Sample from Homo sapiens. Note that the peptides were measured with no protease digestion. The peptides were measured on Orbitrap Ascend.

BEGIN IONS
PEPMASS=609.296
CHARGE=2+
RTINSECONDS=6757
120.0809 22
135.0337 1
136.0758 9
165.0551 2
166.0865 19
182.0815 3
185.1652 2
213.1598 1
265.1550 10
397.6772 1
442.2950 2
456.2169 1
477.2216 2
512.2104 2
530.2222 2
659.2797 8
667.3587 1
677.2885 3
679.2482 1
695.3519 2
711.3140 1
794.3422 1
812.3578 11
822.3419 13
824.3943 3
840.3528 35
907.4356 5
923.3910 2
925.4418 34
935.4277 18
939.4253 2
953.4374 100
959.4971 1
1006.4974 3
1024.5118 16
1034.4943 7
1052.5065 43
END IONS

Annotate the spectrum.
{"953.44": "b7", "1052.51": "b8", "840.35": "b6", "925.44": "a7", "120.08": "immonium F", "166.09": "y1", "935.43": "b7-18", "1024.51": "a8", "822.34": "b6-18", "812.36": "a6", "265.16": "y2", "136.08": "immonium Y", "659.28": "b5-18", "1034.49": "b8-18", "677.29": "b5", "185.17": "internal LV-28", "512.21": "b4-18", "477.22": "b7^2", "530.22": "b4", "959.50": "y7", "213.16": "internal LV"}

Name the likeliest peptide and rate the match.
  EEDRFYLVF: 99%

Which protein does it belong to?
MAP kinase-interacting serine/threonine-protein kinase 2 (MKNK2, Q9HBH9), residues 151 to 159.

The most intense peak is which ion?
The m/z 953.4374 peak is b7, meaning the first 7 residues (EEDRFYL), charge 1+.

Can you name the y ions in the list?
y1, y2 and y7.